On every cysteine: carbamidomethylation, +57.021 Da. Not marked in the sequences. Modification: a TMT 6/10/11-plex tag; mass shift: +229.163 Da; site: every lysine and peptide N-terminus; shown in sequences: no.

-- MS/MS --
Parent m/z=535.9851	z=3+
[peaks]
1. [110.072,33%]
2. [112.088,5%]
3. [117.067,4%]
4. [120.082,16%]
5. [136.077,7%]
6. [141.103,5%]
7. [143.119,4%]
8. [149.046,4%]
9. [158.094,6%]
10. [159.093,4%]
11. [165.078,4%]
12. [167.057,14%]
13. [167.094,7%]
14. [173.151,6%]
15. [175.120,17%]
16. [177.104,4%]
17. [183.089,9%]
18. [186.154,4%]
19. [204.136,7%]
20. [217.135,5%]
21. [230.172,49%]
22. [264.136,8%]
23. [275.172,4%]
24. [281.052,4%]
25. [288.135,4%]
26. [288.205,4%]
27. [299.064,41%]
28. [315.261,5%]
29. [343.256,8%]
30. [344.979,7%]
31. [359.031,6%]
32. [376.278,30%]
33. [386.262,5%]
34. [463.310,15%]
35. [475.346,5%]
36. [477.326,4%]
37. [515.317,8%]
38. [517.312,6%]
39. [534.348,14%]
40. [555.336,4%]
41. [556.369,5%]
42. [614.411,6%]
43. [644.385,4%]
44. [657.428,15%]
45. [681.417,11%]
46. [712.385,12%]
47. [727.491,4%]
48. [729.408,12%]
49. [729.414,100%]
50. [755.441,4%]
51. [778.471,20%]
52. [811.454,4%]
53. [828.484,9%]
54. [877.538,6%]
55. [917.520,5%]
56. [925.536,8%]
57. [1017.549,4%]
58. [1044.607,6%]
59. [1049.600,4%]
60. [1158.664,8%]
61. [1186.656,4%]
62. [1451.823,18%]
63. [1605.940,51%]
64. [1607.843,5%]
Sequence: ERVDVPFASK (prob. 0.98)
Modifications: only the fixed ones
Formula: C67[13C]8H122N16[15N]2O20
Mass error: +2.7 ppm
Measured neutral mass: 1604.933 Da
Order not fixed by the main ion series: E1-R2, V3-D4
Interpreted peaks: 376.278 (y1), 463.310 (y2), 534.348 (y3), 681.417 (y4), 778.471 (y5), 877.538 (y6), 515.317 (b2), 729.408 (b4), 828.484 (b5), 925.536 (b6), 712.385 (b4-NH3), 811.454 (b5-NH3), 1605.940 (prec), 112.088 (immonium R-NH3), 120.082 (immonium F), 230.172 (cleaved tag)

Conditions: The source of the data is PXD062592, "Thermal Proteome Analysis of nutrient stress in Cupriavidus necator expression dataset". The sample was prepared from Cupriavidus necator H16. Sample details: strain: H16; material: cells. The protease here was trypsin. The spectra were recorded on Q Exactive. Multiply charged fragments may be listed at their singly charged m/z, since the data were charge-deconvoluted.